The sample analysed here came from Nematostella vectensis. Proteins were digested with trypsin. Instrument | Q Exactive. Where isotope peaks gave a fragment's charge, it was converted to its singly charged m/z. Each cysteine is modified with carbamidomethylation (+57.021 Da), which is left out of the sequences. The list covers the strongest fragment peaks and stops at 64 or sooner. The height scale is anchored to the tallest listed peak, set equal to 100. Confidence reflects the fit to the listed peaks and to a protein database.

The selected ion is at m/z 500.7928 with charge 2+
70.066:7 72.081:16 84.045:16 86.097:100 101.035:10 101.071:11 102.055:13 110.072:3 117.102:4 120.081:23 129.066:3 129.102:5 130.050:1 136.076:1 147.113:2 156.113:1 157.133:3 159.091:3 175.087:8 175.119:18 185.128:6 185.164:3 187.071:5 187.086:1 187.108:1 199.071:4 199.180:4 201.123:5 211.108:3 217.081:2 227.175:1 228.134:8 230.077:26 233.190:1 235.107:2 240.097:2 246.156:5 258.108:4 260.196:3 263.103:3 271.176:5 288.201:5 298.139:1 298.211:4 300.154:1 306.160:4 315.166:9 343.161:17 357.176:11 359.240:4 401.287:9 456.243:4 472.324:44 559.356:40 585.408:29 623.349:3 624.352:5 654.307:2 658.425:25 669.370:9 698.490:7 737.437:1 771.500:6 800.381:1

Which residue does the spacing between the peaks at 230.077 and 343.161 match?
Subtraction gives 113.084, which matches the residue mass of leucine or isoleucine (L/I) (113.084).

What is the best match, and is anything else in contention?
(+43.01)-GELVSLIAR, probable, 85%

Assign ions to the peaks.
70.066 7 unknown
72.081 16 imm V
84.045 16 imm E-H2O
86.097 100 imm L/I
101.035 10 b1
101.071 11 unknown
102.055 13 imm E
110.072 3 unknown
117.102 4 unknown
120.081 23 unknown
129.066 3 unknown
129.102 5 unknown
130.050 1 unknown
136.076 1 unknown
147.113 2 unknown
156.113 1 unknown
157.133 3 int. IA-CO
159.091 3 unknown
175.087 8 unknown
175.119 18 y1
185.128 6 int. IA
185.164 3 unknown
187.071 5 unknown
187.086 1 unknown
187.108 1 int. VS
199.071 4 unknown
199.180 4 int. LI-CO
201.123 5 int. SL
211.108 3 unknown
217.081 2 unknown
227.175 1 int. LI
228.134 8 unknown
230.077 26 b2
233.190 1 unknown
235.107 2 unknown
240.097 2 unknown
246.156 5 y2
258.108 4 unknown
260.196 3 unknown
263.103 3 unknown
271.176 5 y5-H2O^2
288.201 5 unknown
298.139 1 unknown
298.211 4 int. LIA
300.154 1 unknown
306.160 4 unknown
315.166 9 a3
343.161 17 b3
357.176 11 unknown
359.240 4 y3
401.287 9 unknown
456.243 4 unknown
472.324 44 y4
559.356 40 y5
585.408 29 unknown
623.349 3 unknown
624.352 5 unknown
654.307 2 unknown
658.425 25 y6
669.370 9 unknown
698.490 7 unknown
737.437 1 unknown
771.500 6 y7
800.381 1 unknown